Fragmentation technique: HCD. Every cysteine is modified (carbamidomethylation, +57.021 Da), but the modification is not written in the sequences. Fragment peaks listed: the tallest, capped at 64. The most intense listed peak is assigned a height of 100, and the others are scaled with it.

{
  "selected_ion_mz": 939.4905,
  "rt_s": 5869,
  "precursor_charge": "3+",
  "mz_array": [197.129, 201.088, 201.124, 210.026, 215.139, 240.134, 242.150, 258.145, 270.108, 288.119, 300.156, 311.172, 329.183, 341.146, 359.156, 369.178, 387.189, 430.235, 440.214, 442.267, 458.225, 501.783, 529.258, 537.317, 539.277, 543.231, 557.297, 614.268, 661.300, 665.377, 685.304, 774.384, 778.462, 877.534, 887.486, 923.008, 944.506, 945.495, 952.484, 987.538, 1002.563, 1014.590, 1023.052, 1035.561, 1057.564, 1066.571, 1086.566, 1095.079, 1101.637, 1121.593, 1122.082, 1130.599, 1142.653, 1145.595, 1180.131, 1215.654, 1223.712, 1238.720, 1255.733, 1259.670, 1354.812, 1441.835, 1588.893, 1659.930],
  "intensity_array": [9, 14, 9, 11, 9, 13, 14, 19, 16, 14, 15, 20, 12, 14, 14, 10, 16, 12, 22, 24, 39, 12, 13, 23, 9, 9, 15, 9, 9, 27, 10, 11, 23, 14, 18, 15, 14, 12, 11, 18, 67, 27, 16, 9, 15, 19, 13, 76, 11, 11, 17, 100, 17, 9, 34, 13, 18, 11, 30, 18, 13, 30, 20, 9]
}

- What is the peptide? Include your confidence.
  1. VAESAVAGSAEANAFSVLQHVLGAGPHVK, 99%

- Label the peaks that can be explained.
  201.088 internal AE, 240.134 internal SAV-H2O, 242.150 internal LQ, 258.145 internal SAV, 270.108 internal AES-H2O, 288.119 internal AES, 300.156 b3, 329.183 internal SAVA, 359.156 internal AESA, 369.178 b4-H2O, 387.189 b4, 440.214 b5-H2O, 458.225 b5, 537.317 y5, 539.277 b6-H2O, 557.297 b6, 665.377 y7, 778.462 y8, 877.534 y9, 887.486 y17^2, 923.008 y18^2, 987.538 y19^2, 1014.590 y10, 1023.052 y20^2, 1057.564 y21-H2O^2, 1066.571 y21^2, 1086.566 y22-NH3^2, 1095.079 y22^2, 1121.593 y23-H2O^2, 1122.082 y23-NH3^2, 1130.599 y23^2, 1142.653 y11, 1180.131 y24^2, 1215.654 y25^2, 1238.720 y12-NH3, 1255.733 y12, 1354.812 y13, 1441.835 y14, 1588.893 y15, 1659.930 y16

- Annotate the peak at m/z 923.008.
  For m/z 923.008, the assignment is y18^2: the last 18 residues (ANAFSVLQHVLGAGPHVK), charge 2+.